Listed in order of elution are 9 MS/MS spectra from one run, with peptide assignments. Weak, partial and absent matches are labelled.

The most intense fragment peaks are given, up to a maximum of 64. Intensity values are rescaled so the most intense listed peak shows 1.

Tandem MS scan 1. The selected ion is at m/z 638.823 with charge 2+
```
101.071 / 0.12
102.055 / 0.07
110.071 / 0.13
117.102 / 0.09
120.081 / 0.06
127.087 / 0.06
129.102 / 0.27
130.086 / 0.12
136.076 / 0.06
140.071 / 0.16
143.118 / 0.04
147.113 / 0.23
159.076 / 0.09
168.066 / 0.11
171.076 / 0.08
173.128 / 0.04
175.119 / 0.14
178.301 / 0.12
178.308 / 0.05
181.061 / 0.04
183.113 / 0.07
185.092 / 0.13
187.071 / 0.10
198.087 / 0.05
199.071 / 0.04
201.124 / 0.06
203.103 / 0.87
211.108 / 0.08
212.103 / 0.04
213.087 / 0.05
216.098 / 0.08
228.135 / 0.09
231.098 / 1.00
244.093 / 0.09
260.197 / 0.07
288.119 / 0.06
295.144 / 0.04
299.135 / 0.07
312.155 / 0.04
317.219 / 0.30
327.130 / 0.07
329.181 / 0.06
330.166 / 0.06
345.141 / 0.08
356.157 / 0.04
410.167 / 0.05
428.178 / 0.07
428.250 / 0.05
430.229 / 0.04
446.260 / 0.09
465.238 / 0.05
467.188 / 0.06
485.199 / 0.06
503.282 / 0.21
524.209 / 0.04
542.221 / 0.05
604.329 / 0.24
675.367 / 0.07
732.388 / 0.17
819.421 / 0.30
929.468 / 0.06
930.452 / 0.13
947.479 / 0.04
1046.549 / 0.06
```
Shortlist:
* TDLEMQIEGLK | more likely than not, 75%
Precursor neutral mass: 1275.631 Da
Ions assigned: 147.11 y1+, 260.20 y2+, 317.22 y3+, 446.26 y4+, 947.48 y8+, 330.17 b3+, 129.10 y1-H2O+, 130.09 y1-NH3+, 428.25 y4-H2O+, 929.47 y8-H2O+, 930.45 y8-NH3+, 465.24 y8-H2O++, 199.07 b2-H2O+, 312.16 b3-H2O+, 101.07 imm(Q), 102.06 imm(E)

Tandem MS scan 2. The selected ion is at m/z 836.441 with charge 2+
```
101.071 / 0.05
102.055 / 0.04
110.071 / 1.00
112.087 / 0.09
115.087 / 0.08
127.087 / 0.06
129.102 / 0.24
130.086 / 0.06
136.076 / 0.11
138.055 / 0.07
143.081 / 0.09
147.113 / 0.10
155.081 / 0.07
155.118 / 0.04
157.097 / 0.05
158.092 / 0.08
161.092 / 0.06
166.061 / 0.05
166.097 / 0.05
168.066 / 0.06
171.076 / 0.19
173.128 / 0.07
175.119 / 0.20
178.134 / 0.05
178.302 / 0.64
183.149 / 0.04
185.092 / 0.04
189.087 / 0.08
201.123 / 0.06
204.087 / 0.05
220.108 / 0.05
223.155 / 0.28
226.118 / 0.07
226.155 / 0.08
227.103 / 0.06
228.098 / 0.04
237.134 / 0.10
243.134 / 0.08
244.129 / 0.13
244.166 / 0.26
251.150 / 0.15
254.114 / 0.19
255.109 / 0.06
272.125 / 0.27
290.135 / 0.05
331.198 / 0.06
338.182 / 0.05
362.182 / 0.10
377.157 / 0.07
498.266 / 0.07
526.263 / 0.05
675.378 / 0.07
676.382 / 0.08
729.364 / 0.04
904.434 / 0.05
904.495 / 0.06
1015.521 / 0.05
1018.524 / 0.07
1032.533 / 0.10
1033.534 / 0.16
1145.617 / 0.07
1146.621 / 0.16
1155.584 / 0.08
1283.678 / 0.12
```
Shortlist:
* TSTVHIELDRTSSPK with an M+1 precursor | almost certain, 99%
Theoretical neutral mass: 1669.8635 Da
Bonds covered: 8 of 14
Precursor neutral mass: 1670.867 Da (M+1 peak)
Ions assigned: 147.11 y1+, 244.17 y2+, 331.20 y3+, 675.38 y6+, 1032.53 y9+, 1145.62 y10+, 189.09 b2+, 290.14 b3+, 526.26 b5+, 129.10 y1-H2O+, 130.09 y1-NH3+, 226.16 y2-H2O+, 171.08 b2-H2O+, 272.13 b3-H2O+, 161.09 a2+, 498.27 a5+, 338.18 int(TVH), 102.06 imm(E), 110.07 imm(H), 112.09 imm(R-NH3), 676.38 y6+ isotope, 1033.53 y9+ isotope, 1146.62 y10+ isotope

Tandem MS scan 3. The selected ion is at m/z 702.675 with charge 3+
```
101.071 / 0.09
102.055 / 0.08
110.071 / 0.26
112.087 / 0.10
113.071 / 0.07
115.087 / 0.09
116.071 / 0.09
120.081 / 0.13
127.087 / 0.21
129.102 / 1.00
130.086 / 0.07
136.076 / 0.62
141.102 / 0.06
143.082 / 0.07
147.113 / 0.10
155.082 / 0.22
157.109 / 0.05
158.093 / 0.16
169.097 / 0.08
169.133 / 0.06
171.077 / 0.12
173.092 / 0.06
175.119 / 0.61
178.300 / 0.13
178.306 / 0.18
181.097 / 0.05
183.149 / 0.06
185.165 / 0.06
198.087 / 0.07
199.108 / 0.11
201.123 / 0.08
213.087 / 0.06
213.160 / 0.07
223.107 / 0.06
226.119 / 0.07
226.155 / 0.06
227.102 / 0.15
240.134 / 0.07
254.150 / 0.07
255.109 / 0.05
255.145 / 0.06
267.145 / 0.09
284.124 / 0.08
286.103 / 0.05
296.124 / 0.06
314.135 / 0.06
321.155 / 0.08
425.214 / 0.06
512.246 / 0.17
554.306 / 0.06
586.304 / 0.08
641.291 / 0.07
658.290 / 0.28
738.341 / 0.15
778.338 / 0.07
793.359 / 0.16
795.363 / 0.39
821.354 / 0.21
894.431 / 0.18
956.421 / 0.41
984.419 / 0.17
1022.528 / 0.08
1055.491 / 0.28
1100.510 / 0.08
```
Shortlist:
* SGNQRDYYVKVGPESSYR with an M+1 precursor | almost certain, 99%
Theoretical neutral mass: 2103.9974 Da
Bonds covered: 11 of 17
Precursor neutral mass: 2105.003 Da (M+1 peak)
Ions assigned: 175.12 y1+, 425.21 y3+, 512.25 y4+, 641.29 y5+, 738.34 y6+, 795.36 y7+, 894.43 y8+, 1022.53 y9+, 658.29 b6+, 821.35 b7+, 984.42 b8+, 157.11 y1-H2O+, 158.09 y1-NH3+, 321.16 y2-NH3+, 778.34 y7-NH3+, 793.36 a7+, 956.42 a8+, 254.15 int(VGP), 284.12 int(GPE), 296.12 int(PES-H2O), 314.14 int(PES), 101.07 imm(Q), 102.06 imm(E), 112.09 imm(R-NH3), 136.08 imm(Y)

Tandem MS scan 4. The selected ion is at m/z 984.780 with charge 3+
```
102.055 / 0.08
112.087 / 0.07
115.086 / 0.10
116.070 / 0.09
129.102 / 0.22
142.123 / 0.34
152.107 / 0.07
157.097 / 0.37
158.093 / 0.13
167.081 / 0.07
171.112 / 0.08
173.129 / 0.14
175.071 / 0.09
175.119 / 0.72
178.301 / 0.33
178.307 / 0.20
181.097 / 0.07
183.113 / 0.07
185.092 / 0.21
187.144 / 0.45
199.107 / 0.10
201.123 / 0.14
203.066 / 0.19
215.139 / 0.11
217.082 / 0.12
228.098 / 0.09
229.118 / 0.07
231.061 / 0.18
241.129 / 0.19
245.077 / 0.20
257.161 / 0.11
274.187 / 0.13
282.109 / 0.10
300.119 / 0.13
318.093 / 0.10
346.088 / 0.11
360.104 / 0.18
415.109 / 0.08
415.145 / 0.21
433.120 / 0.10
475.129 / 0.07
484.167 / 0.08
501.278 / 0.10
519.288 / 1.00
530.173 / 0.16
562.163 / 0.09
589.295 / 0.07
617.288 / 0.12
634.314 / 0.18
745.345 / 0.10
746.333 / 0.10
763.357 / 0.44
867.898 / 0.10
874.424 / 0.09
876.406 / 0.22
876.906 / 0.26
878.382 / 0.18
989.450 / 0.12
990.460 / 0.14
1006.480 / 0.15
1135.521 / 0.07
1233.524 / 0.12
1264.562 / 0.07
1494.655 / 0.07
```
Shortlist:
* ITPSDDDEVLDTRETEEKDEDGSTVR with an M+1 precursor | almost certain, 99%
Theoretical neutral mass: 2950.3163 Da
Bonds covered: 13 of 25
Source protein: Calponin-homology (CH) domain-containing protein (O3P69_019218, A0AAW0SWZ8)
Precursor neutral mass: 2951.318 Da (M+1 peak)
Ions assigned: 175.12 y1+, 274.19 y2+, 519.29 y5+, 634.31 y6+, 763.36 y7+, 878.38 y8+, 1006.48 y9+, 1135.52 y10+, 1264.56 y11+, 1494.66 y13+, 876.41 y15++, 990.46 y17++, 215.14 b2+, 158.09 y1-NH3+, 257.16 y2-NH3+, 501.28 y5-H2O+, 617.29 y6-NH3+, 745.35 y7-H2O+, 746.33 y7-NH3+, 989.45 y9-NH3+, 867.90 y15-NH3++, 187.14 a2+, 157.10 int(PS-CO), 167.08 int(PS-H2O), 171.11 int(TP-CO), 173.13 int(TV-CO), 175.07 int(SD-CO), 181.10 int(TP-H2O), 183.11 int(TV-H2O), 185.09 int(PS), 199.11 int(TP), 201.12 int(TV), 203.07 int(SD), 217.08 int(DT), 229.12 int(EV), 231.06 int(DD), 245.08 int(DE), 282.11 int(PSD-H2O), 300.12 int(PSD), 318.09 int(SDD), 346.09 int(DDD), 360.10 int(DDE), 415.15 int(PSDD), 433.12 int(SDDD), 475.13 int(DDDE), 530.17 int(PSDDD), 102.06 imm(E), 112.09 imm(R-NH3), 876.91 y15++ isotope

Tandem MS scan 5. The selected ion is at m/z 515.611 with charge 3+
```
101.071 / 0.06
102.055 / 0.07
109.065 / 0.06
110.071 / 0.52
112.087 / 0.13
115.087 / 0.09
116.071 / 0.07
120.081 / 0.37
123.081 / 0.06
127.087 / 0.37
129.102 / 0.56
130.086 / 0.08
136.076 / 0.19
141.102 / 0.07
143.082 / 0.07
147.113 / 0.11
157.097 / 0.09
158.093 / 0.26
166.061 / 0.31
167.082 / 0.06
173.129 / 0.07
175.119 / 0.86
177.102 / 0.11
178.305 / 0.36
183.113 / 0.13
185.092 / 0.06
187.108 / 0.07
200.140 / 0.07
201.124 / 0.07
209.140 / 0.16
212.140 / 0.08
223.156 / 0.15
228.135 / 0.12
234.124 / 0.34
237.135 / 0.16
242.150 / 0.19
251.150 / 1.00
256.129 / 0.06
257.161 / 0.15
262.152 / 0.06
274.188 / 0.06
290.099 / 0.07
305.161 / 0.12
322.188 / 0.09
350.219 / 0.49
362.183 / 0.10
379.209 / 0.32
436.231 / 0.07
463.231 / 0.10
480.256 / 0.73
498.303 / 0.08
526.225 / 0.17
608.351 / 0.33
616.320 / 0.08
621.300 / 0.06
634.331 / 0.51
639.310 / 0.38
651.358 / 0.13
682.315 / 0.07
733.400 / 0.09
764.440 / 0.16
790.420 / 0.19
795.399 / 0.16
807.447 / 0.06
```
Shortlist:
* IHVSSDVGVK[+43.0058]TGFR | highly likely, 90%
Theoretical neutral mass: 1543.8107 Da
Bonds covered: 10 of 13
Source protein: Basement membrane-specific heparan sulfate proteoglycan core protein (O3P69_003490, A0AAW0UMJ9)
Precursor neutral mass: 1543.811 Da
Ions assigned: 175.12 y1+, 322.19 y2+, 379.21 y3+, 480.26 y4+, 651.36 y5+, 807.45 y7+, 251.15 b2+, 350.22 b3+, 639.31 b6+, 795.40 b8+, 158.09 y1-NH3+, 305.16 y2-NH3+, 362.18 y3-NH3+, 463.23 y4-NH3+, 634.33 y5-NH3+, 733.40 y6-NH3+, 790.42 y7-NH3+, 621.30 b6-H2O+, 223.16 a2+, 129.10 int(VG-CO), 157.10 int(VG), 187.11 int(VS), 209.14 int(HV-CO), 237.14 int(HV), 290.10 int(SSD), 110.07 imm(H), 112.09 imm(R-NH3), 120.08 imm(F)

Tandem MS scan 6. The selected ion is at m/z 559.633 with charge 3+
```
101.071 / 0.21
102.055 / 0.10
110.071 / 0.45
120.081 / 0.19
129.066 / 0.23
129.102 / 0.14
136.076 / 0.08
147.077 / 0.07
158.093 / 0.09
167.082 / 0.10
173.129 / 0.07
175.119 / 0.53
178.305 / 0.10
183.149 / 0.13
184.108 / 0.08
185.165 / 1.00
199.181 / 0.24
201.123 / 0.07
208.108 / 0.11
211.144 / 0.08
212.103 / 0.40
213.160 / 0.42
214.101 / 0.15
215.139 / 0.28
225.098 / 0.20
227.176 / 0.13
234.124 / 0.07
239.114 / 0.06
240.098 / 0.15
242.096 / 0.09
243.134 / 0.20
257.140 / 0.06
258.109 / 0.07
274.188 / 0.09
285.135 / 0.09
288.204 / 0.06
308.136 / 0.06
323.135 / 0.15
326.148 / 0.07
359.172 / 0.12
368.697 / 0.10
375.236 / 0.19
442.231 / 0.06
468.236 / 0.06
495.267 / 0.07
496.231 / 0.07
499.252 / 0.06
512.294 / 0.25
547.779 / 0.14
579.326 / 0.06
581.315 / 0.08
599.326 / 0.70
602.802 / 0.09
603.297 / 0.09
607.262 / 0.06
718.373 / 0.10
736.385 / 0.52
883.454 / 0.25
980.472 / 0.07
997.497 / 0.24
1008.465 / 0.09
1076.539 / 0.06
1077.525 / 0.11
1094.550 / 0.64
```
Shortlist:
* VLLEQPNFHSHTVR | almost certain, 99%
Theoretical neutral mass: 1675.8794 Da
Bonds covered: 10 of 13
Precursor neutral mass: 1675.877 Da
Ions assigned: 175.12 y1+, 274.19 y2+, 375.24 y3+, 512.29 y4+, 599.33 y5+, 736.39 y6+, 368.70 y6++, 883.45 y7+, 442.23 y7++, 997.50 y8+, 499.25 y8++, 1094.55 y9+, 547.78 y9++, 213.16 b2+, 158.09 y1-NH3+, 495.27 y4-NH3+, 581.32 y5-H2O+, 718.37 y6-H2O+, 980.47 y8-NH3+, 1076.54 y9-H2O+, 1077.53 y9-NH3+, 602.80 y10-H2O++, 603.30 y10-NH3++, 185.17 a2+, 173.13 int(TV-CO), 184.11 int(PN-CO), 199.18 int(LL-CO), 201.12 int(TV), 212.10 int(PN), 215.14 int(LE-CO), 225.10 int(HS), 227.18 int(LL), 239.11 int(HT), 240.10 int(EQ-H2O), 243.13 int(LE), 257.14 int(FH-CO), 258.11 int(EQ), 285.14 int(FH), 308.14 int(SHT-H2O), 326.15 int(SHT), 359.17 int(PNF), 496.23 int(PNFH), 101.07 imm(Q), 102.06 imm(E), 110.07 imm(H), 120.08 imm(F)

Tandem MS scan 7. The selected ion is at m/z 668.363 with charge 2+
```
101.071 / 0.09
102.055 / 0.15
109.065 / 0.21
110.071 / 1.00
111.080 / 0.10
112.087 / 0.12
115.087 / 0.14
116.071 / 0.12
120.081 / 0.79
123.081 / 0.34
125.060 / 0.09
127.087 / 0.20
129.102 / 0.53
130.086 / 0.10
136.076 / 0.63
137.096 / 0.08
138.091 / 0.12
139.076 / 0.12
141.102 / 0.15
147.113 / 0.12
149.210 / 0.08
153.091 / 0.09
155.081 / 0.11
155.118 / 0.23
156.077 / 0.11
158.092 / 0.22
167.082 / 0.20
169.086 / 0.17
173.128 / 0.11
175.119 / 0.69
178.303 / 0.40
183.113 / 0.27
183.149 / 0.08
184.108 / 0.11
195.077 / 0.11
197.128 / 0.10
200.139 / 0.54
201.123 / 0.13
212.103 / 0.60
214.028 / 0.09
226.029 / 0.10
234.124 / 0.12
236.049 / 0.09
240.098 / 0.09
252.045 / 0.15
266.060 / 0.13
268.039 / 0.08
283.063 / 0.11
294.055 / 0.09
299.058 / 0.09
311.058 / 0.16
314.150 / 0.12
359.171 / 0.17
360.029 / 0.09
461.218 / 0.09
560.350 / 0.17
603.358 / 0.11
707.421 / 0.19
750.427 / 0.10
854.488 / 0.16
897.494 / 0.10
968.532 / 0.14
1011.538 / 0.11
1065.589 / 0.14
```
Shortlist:
* [+43.0058]-NLPNFFGKTVR | about even, 45%
Precursor neutral mass: 1334.711 Da
Ions assigned: 175.12 y1+, 560.35 y5+, 707.42 y6+, 854.49 y7+, 968.53 y8+, 1065.59 y9+, 158.09 y1-NH3+, 112.09 imm(R-NH3), 120.08 imm(F)

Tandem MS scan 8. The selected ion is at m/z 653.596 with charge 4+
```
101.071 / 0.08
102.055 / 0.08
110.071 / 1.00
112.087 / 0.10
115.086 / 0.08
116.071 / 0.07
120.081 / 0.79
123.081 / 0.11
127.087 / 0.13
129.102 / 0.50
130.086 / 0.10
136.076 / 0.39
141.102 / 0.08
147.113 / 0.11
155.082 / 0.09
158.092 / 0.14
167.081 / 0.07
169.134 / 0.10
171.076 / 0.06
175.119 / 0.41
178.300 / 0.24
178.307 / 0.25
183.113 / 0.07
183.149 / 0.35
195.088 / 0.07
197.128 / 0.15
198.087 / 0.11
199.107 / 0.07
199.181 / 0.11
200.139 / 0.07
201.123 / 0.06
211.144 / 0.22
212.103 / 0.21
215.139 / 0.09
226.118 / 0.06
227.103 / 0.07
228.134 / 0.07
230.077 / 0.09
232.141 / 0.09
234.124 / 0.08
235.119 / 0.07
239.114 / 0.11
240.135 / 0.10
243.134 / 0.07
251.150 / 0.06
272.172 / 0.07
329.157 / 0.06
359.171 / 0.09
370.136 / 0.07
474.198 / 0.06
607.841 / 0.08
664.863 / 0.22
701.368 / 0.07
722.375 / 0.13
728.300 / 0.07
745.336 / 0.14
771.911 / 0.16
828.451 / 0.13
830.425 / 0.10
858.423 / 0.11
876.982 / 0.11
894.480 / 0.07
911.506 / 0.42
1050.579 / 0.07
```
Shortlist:
* KLEDDSGLPLVDNFRPLQNLNGR with an M+1 precursor | almost certain, 99%
Theoretical neutral mass: 2609.3562 Da
Bonds covered: 11 of 22
Source protein: Carbonic anhydrase (O3P69_006338, A0AAW0U2T6)
Precursor neutral mass: 2610.355 Da (M+1 peak)
Ions assigned: 175.12 y1+, 232.14 y2+, 701.37 y6+, 911.51 y8+, 607.84 y10++, 664.86 y11++, 722.38 y12++, 771.91 y13++, 828.45 y14++, 876.98 y15++, 745.34 b7+, 858.42 b8+, 158.09 y1-NH3+, 329.16 y3-NH3+, 894.48 y8-NH3+, 1050.58 y9-NH3+, 235.12 b4-NH3++, 830.43 a8+, 101.07 imm(Q), 102.06 imm(E), 112.09 imm(R-NH3), 120.08 imm(F)

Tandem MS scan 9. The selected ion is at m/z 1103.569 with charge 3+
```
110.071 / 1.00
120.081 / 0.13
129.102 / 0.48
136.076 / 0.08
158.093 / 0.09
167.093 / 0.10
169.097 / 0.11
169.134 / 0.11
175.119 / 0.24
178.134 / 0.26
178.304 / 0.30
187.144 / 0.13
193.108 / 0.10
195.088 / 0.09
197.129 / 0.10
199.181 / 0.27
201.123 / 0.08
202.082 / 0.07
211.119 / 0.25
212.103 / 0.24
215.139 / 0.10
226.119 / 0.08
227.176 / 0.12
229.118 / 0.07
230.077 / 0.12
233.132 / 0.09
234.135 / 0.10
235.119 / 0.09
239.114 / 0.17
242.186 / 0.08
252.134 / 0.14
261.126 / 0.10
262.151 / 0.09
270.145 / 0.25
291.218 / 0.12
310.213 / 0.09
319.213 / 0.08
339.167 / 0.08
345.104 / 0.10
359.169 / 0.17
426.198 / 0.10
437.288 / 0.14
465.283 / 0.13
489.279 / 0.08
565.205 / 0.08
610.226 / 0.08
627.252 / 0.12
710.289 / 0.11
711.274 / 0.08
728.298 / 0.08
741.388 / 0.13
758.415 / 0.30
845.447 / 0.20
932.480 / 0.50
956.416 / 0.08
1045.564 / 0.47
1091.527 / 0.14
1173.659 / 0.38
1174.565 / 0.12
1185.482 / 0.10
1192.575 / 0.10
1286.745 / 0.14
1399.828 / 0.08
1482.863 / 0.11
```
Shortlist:
* IITHPNFN[-17.0265]GNTLDNDIM[+15.9949]LIKLSSPATLNSR | less likely, 15%
* IITHPN[-17.0265]FNGNTLDNDIM[+15.9949]LIKLSSPATLNSR | less likely, 10%
* IITHPNFNGN[-17.0265]TLDNDIM[+15.9949]LIKLSSPATLNSR | less likely, 10%
Precursor neutral mass: 3307.685 Da
Ions assigned under the best match: 175.12 y1+, 262.15 y2+, 489.28 y4+, 758.42 y7+, 845.45 y8+, 932.48 y9+, 1045.56 y10+, 1173.66 y11+, 1286.75 y12+, 1399.83 y13+, 227.18 b2+, 465.28 b4+, 1091.53 b10+, 1192.58 b11+, 158.09 y1-NH3+, 359.17 y3-NH3+, 741.39 y7-NH3+, 1482.86 y14-CH4SO+, 310.21 b3-H2O+, 1174.57 b11-H2O+, 199.18 a2+, 437.29 a4+, 169.10 int(PA), 187.14 int(IT-CO), 197.13 int(IT-H2O), 201.12 int(LS), 202.08 int(NS), 211.12 int(TH-CO), 212.10 int(PN), 215.14 int(IT), 229.12 int(LD), 230.08 int(DN), 233.13 int(IM[+15.9949]-CO), 235.12 int(HP), 239.11 int(TH), 242.19 int(IK), 252.13 int(PAT-H2O), 261.13 int(IM[+15.9949]), 270.15 int(PAT), 345.10 int(DND), 627.25 int(PNFN[-17.0265]GN), 110.07 imm(H), 120.08 imm(F)

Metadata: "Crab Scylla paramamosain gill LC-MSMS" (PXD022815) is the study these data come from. Derived from Scylla paramamosain. Cleavage enzyme: trypsin. Instrument = Orbitrap Fusion Lumos; fragmentation = HCD.